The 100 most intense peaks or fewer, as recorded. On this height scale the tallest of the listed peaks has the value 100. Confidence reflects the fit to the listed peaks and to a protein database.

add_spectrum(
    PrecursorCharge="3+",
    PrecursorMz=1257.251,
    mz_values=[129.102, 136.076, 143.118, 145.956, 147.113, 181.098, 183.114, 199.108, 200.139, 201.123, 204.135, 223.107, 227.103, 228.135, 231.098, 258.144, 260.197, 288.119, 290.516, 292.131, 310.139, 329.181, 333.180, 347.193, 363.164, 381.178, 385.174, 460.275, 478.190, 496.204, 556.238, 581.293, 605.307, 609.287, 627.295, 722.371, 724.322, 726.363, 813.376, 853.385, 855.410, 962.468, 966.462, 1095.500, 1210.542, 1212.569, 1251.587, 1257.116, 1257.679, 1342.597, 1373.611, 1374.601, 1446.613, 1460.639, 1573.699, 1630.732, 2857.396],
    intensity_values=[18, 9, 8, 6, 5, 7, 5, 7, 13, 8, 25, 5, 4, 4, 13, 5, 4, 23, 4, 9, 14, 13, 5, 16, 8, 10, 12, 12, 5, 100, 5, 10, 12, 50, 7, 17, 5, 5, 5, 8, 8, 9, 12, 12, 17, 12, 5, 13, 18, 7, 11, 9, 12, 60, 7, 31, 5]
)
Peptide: EPTADLLDEKPQQSDETELGISYDEIDDYLE(+14.02)GK
Probability correct: 90%
Explained intensity: 74%
Bonds covered: 16 of 32
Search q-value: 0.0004
Protein match: NH(3)-dependent NAD(+) synthetase (nadE, P08164)
Position in protein: 207-239
Taxon: Bacillus subtilis
Stretches of unproven order: E1-P2, T3-L6, L7-D8, E9-P11, Q12-L19, D27-Y29
Peak labels: 496.204 = b5-H2O+, 1460.639 = y12+, 609.287 = b6-H2O+, 1630.732 = y14+, 204.135 = y2+, 288.119 = TAD internal, 129.102 = y1-H2O+, 722.371 = b7-H2O+, 1210.542 = y10+, 347.193 = y3+, 310.139 = b3-H2O+, 231.098 = ET internal, 329.181 = y3-H2O+, 605.307 = b11++, 460.275 = y4+, 966.462 = y8+, 1095.500 = y9+, 385.174 = PTAD internal, 1373.611 = y11+, 381.178 = b4-H2O+, 136.076 = Y immonium, 853.385 = y7+, 201.123 = IS internal, 855.410 = b8+, 627.295 = b6+, 199.108 = a2+, 1573.699 = y13+, 258.144 = EK internal, 147.113 = y1+, 1251.587 = precursor-NH3+++, 556.238 = PQQSD internal, 227.103 = b2+

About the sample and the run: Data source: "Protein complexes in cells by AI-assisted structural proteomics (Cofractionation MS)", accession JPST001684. The sample was obtained from Bacillus subtilis subsp. subtilis str. 168. Conditions of this sample: strain: 168. The peptides result from digestion with trypsin. MS used: Q Exactive.